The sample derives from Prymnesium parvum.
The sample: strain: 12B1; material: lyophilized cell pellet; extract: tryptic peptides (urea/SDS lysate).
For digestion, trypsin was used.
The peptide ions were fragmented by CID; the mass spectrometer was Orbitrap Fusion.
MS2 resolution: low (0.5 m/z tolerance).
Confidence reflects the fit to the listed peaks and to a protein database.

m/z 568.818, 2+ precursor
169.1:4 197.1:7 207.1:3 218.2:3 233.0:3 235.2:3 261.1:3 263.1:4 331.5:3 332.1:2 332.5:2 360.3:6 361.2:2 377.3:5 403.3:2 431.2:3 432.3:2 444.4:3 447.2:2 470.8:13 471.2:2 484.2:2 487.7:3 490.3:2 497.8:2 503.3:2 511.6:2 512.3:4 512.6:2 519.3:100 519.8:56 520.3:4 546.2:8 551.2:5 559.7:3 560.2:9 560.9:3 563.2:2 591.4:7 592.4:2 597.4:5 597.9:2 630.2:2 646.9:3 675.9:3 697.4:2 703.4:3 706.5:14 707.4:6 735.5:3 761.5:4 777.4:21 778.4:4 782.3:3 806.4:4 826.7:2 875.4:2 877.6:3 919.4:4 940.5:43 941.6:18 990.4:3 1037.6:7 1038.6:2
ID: VPYADFLIAK
Chance of being right: 0.99
PTMs: none | Elemental formula: C56H85N11O14 | Monoisotopic mass: 1135.6277 Da | Cleavages seen: 8 of 9 | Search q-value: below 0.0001 | Species: Prymnesium parvum | Precursor neutral mass: 1135.621 Da
Peak identities: y9^2 = 519.3; y8 = 940.5; y7 = 777.4; y8 isotope = 941.6; y6 = 706.5; y8^2 = 470.8; parent-H2O^2 = 560.2; b5 = 546.2; b2 = 197.1; y9 = 1037.6; y5 = 591.4; y6 isotope = 707.4; b3 = 360.3; a2 = 169.1; b7 = 806.4; y7 isotope = 778.4; b4 = 431.2; y2 = 218.2; y4 = 444.4; a4 = 403.3; y5 isotope = 592.4; b3 isotope = 361.2; y9 isotope = 1038.6